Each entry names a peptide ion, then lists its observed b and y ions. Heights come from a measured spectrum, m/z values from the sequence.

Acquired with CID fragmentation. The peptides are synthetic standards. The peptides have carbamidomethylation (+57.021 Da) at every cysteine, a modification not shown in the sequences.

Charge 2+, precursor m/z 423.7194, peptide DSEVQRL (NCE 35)
(515.33 | 999) <y4>
(416.26 | 839) <y3>
(644.37 | 488) <y5>
(332.11 | 394) <b3>
(358.17 | 311) <b6 2+>
(288.20 | 310) <y2>
(431.18 | 280) <b4>
(203.07 | 239) <b2>
(366.21 | 227) <y6 2+>
(715.34 | 212) <b6>
(132.10 | 134) <y1>
(322.69 | 129) <y5 2+>
(559.24 | 85) <b5>
(258.17 | 46) <y4 2+>
(731.40 | 11) <y6>

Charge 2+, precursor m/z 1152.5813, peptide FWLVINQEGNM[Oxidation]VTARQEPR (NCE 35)
(1274.63 | 999) <y11>
(1103.56 | 926) <y9>
(1030.54 | 593) <b8>
(1079.05 | 488) <y18 2+>
(956.53 | 330) <y8>
(447.24 | 308) <b3>
(756.41 | 299) <y6>
(986.01 | 293) <y17 2+>
(529.27 | 278) <y4>
(766.37 | 255) <y13 2+>
(334.15 | 232) <b2>
(637.82 | 223) <y11 2+>
(1065.53 | 223) <b18 2+>
(901.49 | 194) <b7>
(857.46 | 187) <y7>
(1775.89 | 180) <b15>
(1087.56 | 179) <b9>
(546.31 | 174) <b4>
(823.39 | 165) <y14 2+>
(1903.95 | 163) <b16>
(1201.60 | 159) <b10>
(952.48 | 154) <b16 2+>
(1403.67 | 152) <y12>
(659.39 | 140) <b5>
(773.43 | 127) <b6>
(1548.75 | 102) <b13>
(1447.70 | 101) <b12>
(685.37 | 70) <y5>
(1017.00 | 69) <b17 2+>
(702.34 | 59) <y12 2+>
(1531.73 | 48) <y13>
(1217.61 | 35) <y10>
(401.21 | 34) <y3>
(1645.77 | 29) <y14>
(552.28 | 26) <y9 2+>
(929.47 | 10) <y16 2+>

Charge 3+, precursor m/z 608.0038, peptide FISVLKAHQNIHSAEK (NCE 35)
(781.43 | 999) <y14 2+>
(688.38 | 104) <y12 2+>
(688.44 | 104) <b6>
(838.45 | 95) <b15 2+>
(738.41 | 73) <b13 2+>
(631.83 | 61) <y11 2+>
(567.79 | 52) <y10 2+>
(773.93 | 47) <b14 2+>
(261.16 | 46) <b2>
(571.28 | 43) <y5>
(798.41 | 36) <y7>
(532.27 | 34) <y9 2+>
(512.80 | 29) <b9 2+>
(463.74 | 28) <y8 2+>
(837.97 | 24) <y15 2+>
(694.89 | 22) <b12 2+>
(560.34 | 22) <b5>
(434.22 | 17) <y4>
(348.19 | 17) <b3>
(684.37 | 16) <y6>
(896.54 | 15) <b8>
(759.48 | 12) <b7>
(626.36 | 10) <b11 2+>
(347.19 | 9) <y3>
(926.47 | 8) <y8>
(447.26 | 7) <b4>
(276.16 | 6) <y2>
(1134.57 | 6) <y10>
(1063.53 | 4) <y9>
(380.24 | 4) <b7 2+>
(286.15 | 2) <y5 2+>
(1024.59 | 2) <b9>
(344.72 | 1) <b6 2+>
(1251.72 | 1) <b11>
(1262.66 | 1) <y11>

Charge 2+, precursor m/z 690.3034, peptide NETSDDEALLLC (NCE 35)
(662.23 | 999) <b6>
(1201.56 | 662) <b11>
(975.39 | 607) <b9>
(1088.47 | 606) <b10>
(405.22 | 348) <y3>
(292.13 | 323) <y2>
(589.34 | 233) <y5>
(518.30 | 208) <y4>
(862.31 | 122) <b8>
(791.27 | 110) <b7>
(547.20 | 100) <b5>
(718.38 | 74) <y6>
(833.41 | 73) <y7>
(1035.47 | 71) <y9>
(1136.51 | 51) <y10>
(244.09 | 44) <b2>
(345.14 | 35) <b3>
(948.43 | 32) <y8>
(1265.56 | 7) <y11>
(432.17 | 6) <b4>